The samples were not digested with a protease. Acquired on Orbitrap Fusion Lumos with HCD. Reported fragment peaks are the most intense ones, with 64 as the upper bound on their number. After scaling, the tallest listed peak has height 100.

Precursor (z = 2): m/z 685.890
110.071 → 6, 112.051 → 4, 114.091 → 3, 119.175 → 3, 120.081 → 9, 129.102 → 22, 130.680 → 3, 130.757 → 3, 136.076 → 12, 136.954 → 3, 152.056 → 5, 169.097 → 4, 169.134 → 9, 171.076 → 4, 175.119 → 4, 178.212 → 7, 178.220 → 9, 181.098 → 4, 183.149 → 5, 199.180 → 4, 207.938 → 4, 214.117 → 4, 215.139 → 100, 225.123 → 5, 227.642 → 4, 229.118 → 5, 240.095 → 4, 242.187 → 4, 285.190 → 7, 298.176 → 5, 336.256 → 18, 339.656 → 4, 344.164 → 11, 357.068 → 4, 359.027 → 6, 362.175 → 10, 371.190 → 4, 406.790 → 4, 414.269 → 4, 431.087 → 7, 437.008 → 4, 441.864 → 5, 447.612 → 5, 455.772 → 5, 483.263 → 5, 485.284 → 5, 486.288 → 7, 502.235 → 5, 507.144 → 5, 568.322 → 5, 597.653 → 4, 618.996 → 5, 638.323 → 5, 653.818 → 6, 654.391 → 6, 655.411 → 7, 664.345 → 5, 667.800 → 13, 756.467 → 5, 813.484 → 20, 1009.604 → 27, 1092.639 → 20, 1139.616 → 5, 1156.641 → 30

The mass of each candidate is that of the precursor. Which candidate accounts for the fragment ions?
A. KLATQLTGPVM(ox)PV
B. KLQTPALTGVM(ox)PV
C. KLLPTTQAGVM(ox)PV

Result: A, KLATQLTGPVM(ox)PV. Ion types: b and y; matched: 10 for A, 6 for B and 6 for C.

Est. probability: 0.99
Annotated peaks: 215.14 -> y2, 242.19 -> b2, 298.18 -> y3-64, 344.16 -> y3-18, 362.18 -> y3, 414.27 -> b4, 455.77 -> b9^2, 655.41 -> b6, 756.47 -> b7, 813.48 -> b8, 1009.60 -> b10, 1092.64 -> b11-64, 1139.62 -> b11-17, 1156.64 -> b11